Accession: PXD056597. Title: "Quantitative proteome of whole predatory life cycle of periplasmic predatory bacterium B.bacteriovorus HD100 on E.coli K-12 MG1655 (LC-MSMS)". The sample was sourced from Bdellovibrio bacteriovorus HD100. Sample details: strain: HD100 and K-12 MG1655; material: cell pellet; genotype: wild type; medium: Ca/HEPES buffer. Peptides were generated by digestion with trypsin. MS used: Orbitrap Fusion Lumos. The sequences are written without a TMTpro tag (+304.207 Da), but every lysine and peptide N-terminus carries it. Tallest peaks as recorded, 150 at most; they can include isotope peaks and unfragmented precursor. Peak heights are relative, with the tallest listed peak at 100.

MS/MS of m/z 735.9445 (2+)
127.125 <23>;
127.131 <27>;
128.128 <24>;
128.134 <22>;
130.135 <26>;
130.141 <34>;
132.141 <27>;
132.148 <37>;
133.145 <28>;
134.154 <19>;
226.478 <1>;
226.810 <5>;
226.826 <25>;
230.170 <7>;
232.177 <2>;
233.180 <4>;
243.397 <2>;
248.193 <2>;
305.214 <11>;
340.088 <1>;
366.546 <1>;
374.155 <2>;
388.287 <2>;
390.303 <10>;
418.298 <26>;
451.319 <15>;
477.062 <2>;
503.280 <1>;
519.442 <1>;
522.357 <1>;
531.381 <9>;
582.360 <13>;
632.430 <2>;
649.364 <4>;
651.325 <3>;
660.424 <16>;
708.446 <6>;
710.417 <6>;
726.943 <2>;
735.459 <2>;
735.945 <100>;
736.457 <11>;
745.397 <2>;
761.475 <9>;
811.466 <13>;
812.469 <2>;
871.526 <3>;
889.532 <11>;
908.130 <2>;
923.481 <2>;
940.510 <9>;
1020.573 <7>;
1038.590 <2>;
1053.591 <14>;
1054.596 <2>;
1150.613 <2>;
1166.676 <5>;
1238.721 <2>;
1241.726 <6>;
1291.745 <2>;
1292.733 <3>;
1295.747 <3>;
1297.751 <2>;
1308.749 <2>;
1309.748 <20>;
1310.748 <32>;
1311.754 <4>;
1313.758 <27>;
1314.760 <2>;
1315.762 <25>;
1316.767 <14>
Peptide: LLETQMK - 99%
Theoretical neutral mass: 1469.8773 Da
Mass error: -1.9 ppm
Explained intensity: 69%
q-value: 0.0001
Source protein: Metallopeptidase (Bd3547, Q6MHJ4)
Protein's organism: Bdellovibrio bacteriovorus
Precursor neutral mass: 1469.874 Da
Ions assigned: 451.319 = y1; 582.360 = y2; 710.417 = y3; 811.466 = y4; 940.510 = y5; 1053.591 = y6; 418.298 = b1; 531.381 = b2; 660.424 = b3; 761.475 = b4; 889.532 = b5; 1020.573 = b6; 923.481 = y5-NH3; 871.526 = b5-H2O; 390.303 = a1; 632.430 = a3; 726.943 = parent-H2O++; 735.945 = parent++; 305.214 = cleaved tag; 127.125 = reporter ion; 127.131 = reporter ion; 128.128 = reporter ion; 128.134 = reporter ion; 130.135 = reporter ion; 130.141 = reporter ion; 132.141 = reporter ion; 132.148 = reporter ion; 133.145 = reporter ion; 134.154 = reporter ion; 812.469 = y4 isotope; 1054.596 = y6 isotope